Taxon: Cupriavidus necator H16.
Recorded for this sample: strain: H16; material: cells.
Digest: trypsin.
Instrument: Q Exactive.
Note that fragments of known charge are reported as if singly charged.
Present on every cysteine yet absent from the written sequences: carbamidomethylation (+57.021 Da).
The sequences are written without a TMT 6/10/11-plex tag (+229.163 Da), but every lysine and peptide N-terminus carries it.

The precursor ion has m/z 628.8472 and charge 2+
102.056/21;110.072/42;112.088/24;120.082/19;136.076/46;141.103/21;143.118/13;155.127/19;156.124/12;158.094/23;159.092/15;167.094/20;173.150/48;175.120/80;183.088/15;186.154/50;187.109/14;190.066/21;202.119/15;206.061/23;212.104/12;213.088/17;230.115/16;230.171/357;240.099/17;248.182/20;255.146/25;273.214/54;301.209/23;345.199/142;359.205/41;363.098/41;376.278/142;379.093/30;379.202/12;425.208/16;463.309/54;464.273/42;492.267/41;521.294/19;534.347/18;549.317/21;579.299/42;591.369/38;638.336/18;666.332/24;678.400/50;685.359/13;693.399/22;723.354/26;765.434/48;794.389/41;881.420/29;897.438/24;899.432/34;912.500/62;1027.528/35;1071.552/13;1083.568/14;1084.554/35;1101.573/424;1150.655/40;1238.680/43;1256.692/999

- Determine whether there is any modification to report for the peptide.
  Modifications to report: none.

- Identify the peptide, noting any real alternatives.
  DFSSGASK
Conf.: 99%

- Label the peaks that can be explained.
  120.08 = immonium F, 230.17 = cleaved tag, 345.20 = b1, 376.28 = y1, 463.31 = y2, 464.27 = a2, 492.27 = b2, 534.35 = y3, 579.30 = b3, 591.37 = y4, 638.34 = a4, 666.33 = b4, 678.40 = y5, 723.35 = b5, 765.43 = y6, 794.39 = b6, 881.42 = b7, 912.50 = y7, 1256.69 = p